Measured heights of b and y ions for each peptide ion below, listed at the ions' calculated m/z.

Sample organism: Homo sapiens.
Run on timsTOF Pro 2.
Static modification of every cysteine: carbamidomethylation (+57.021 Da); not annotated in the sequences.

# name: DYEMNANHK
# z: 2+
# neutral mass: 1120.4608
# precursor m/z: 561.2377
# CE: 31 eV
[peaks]
	284.1717  63 <y2>
	398.2146  41 <y3>
	408.1401  100 <b3>
	714.3351  55 <y6>
	843.3777  24 <y7>

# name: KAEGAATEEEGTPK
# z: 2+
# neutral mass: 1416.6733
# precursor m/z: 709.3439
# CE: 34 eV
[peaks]
	244.1656  80 <y2>
	329.1819  82 <b3>
	887.4105  57 <b9>
	890.4102  89 <y8>
	961.4473  92 <y9>
	1016.4531  74 <b10>
	1073.4746  100 <b11>
	1089.5059  87 <y11>
	1174.5222  50 <b12>
	1289.5856  8 <y13>

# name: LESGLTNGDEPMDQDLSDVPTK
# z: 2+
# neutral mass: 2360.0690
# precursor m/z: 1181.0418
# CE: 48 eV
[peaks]
	345.2133  60 <y3>
	500.2715  61 <b5>
	559.3086  100 <y5>
	601.3192  63 <b6>
	646.3406  53 <y6>
	715.3621  73 <b7>
	887.4105  85 <b9>
	1002.5102  59 <y9>
	1016.4531  56 <b10>
	1345.6304  28 <y12>

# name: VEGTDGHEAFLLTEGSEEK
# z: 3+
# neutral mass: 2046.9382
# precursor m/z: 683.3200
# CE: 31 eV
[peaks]
	549.2515  33 <y5>
	612.3113  32 <y11 2+>
	635.3091  29 <b12 2+>
	678.2941  22 <y6>
	779.3417  36 <y7>
	831.3863  14 <y15 2+>
	892.4258  55 <y8>
	910.4209  100 <y17 2+>
	951.4236  35 <b18 2+>
	1156.5270  16 <b11>

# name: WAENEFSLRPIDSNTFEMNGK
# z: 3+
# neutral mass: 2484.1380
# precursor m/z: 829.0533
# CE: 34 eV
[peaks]
	258.1237  17 <b2>
	567.2723  55 <b9 2+>
	630.2518  39 <b5>
	676.8112  44 <y12 2+>
	725.3287  17 <y6>
	773.3702  45 <b13 2+>
	811.4037  54 <y14 2+>
	830.3917  45 <b14 2+>
	854.9198  100 <y15 2+>
	880.9155  35 <b15 2+>
	954.4498  60 <b16 2+>
	992.9753  27 <y17 2+>
	1049.9967  35 <y18 2+>
	1114.5181  15 <y19 2+>
	1150.0366  35 <y20 2+>
	1352.6151  18 <y12>

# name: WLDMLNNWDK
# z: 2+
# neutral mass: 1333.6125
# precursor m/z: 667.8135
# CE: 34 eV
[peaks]
	300.1707  65 <b2>
	415.1976  72 <b3>
	546.2381  46 <b4>
	562.2620  100 <y4>
	659.3221  97 <b5>
	676.3049  76 <y5>
	789.3890  84 <y6>
	920.4294  48 <y7>
	1035.4564  85 <y8>
	1073.4873  28 <b8>
	1148.5405  11 <y9>

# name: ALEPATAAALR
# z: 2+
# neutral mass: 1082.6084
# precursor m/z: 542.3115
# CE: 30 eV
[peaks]
	314.1711  54 <b3>
	411.2238  100 <b4>
	430.2773  49 <y4>
	501.3144  83 <y5>
	602.3621  28 <y6>
	673.3992  82 <y7>
	770.4519  79 <y8>
	899.4945  38 <y9>
	1012.5786  48 <y10>

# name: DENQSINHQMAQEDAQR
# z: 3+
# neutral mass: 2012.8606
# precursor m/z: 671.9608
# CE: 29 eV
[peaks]
	409.1936  61 <y7 2+>
	487.1783  58 <b4>
	489.2416  100 <y4>
	533.7311  57 <b9 2+>
	599.2513  49 <b10 2+>
	607.2726  49 <y10 2+>
	618.2842  37 <y5>
	664.2940  63 <y11 2+>
	720.8361  45 <y12 2+>
	746.3428  41 <y6>
	763.3204  4 <b13 2+>
	764.3521  30 <y13 2+>
	817.3799  27 <y7>
	828.3813  42 <y14 2+>
	885.4028  52 <y15 2+>
	948.4203  12 <y8>

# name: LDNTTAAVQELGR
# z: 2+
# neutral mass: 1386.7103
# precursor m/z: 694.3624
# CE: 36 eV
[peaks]
	345.2245  93 <y3>
	444.2089  52 <b4>
	602.3256  73 <y5>
	687.3308  40 <b7>
	701.3940  47 <y6>
	772.4312  69 <y7>
	786.3992  72 <b8>
	843.4683  100 <y8>
	944.5160  30 <y9>
	1045.5636  65 <y10>
	1159.6066  47 <y11>

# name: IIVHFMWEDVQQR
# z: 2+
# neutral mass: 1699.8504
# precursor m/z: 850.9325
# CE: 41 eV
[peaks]
	227.1754  100 <b2>
	645.3315  25 <y5>
	741.4116  27 <b6>
	774.3741  25 <y6>
	960.4534  68 <y7>
	1091.4939  34 <y8>
	1238.5623  42 <y9>
	1375.6212  15 <y10>

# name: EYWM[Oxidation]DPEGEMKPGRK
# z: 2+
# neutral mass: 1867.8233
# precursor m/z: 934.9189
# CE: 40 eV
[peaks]
	457.2881  64 <y4>
	479.1925  58 <b3>
	716.4236  54 <y6>
	741.2549  71 <b5>
	845.4662  100 <y7>
	1128.5830  42 <y10>
	1284.4547  60 <b10>

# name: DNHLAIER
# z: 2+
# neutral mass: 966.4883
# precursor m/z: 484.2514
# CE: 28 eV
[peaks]
	230.0771  36 <b2>
	304.1616  65 <y2>
	367.1360  72 <b3>
	417.2456  71 <y3>
	480.2201  42 <b4>
	488.2827  87 <y4>
	551.2573  71 <b5>
	601.3668  100 <y5>
	664.3413  63 <b6>
	738.4257  63 <y6>